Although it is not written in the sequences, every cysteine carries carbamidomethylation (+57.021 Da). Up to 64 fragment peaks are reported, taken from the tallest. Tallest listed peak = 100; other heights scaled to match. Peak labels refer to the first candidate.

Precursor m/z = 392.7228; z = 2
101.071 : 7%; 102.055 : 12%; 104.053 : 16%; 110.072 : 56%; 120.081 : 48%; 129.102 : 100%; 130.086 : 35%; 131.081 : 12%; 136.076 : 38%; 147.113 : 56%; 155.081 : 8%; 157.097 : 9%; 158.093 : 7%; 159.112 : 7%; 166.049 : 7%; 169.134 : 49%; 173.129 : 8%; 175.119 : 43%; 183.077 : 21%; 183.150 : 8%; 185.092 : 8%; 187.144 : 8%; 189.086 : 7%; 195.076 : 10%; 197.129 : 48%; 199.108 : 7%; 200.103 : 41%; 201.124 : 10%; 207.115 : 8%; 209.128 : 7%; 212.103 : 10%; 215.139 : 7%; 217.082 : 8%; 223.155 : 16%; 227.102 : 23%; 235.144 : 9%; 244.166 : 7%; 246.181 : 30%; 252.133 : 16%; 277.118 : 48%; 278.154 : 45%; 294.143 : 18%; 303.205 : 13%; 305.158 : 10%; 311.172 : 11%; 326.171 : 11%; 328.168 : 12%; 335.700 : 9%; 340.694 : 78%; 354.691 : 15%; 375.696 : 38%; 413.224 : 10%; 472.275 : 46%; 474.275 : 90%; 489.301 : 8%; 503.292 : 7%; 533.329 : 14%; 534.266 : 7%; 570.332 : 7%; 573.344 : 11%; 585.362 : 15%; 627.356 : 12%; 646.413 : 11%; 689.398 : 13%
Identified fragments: y1 +K at 147.11, y2 +M at 278.15, y4 +PV at 474.28, y5 +V at 573.34, y6++ +P at 335.70, b2 +NP at 212.10, b3 +V at 311.17, y1-H2O at 129.10, y1-NH3 at 130.09, b2-NH3 at 195.08, b3-NH3 at 294.14, int PVM at 328.17, immonium M at 104.05
Interpretation: NPVPVMK [probable]
Mods: none
Elemental formula: C35H61N9O9S
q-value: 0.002
From protein: Hydroxyacyl-coenzyme A dehydrogenase, mitochondrial (DPMN_035721, A0A9D4RN86)
Observed mass: 783.431 Da
Peptide ends: one end was not made by the enzyme
Residues whose order the peaks leave open: P4-V5

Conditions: This one is from Dreissena rostriformis bugensis. The protein sample was treated with trypsin for digestion. These spectra were measured on Q Exactive HF-X.